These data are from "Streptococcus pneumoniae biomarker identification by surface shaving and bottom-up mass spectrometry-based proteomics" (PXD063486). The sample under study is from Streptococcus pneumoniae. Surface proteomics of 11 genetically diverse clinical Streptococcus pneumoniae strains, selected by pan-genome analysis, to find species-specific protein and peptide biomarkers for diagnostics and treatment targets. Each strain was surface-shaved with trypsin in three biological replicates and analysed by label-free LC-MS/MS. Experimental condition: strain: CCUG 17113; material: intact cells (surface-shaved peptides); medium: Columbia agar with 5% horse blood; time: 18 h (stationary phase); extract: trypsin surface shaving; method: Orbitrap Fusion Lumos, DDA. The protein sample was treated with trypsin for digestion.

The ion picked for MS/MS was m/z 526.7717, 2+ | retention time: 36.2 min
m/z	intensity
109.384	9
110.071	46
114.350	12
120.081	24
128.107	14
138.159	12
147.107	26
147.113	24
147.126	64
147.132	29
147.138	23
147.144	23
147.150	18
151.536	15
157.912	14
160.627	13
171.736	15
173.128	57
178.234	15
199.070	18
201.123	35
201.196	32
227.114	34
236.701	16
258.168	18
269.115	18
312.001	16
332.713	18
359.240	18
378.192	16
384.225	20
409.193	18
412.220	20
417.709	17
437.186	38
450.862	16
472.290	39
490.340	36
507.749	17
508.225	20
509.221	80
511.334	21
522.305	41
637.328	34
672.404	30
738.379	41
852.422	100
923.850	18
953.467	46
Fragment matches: 359.240 = y3 +LAR | 522.305 = y4 +Y | 637.328 = y5 +D | 738.379 = y6 +T | 852.422 = y7 +N | 953.467 = y8 +T | 201.123 = b2 +VT | 417.709 = y7-18(2+) | 173.128 = a2
Possible identities: {"VTNTDYLAR": "confident"}
Mods: none; Theoretical neutral mass: 1051.5298 Da; Mass error: -0.9 ppm; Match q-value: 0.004; Protein match: Enolase (eno, Q97QS2); Organism: Streptococcus pneumoniae; Neutral mass: 1051.529 Da; Peptide ends: one end was not made by the enzyme; Residues whose order the peaks leave open: L7-R9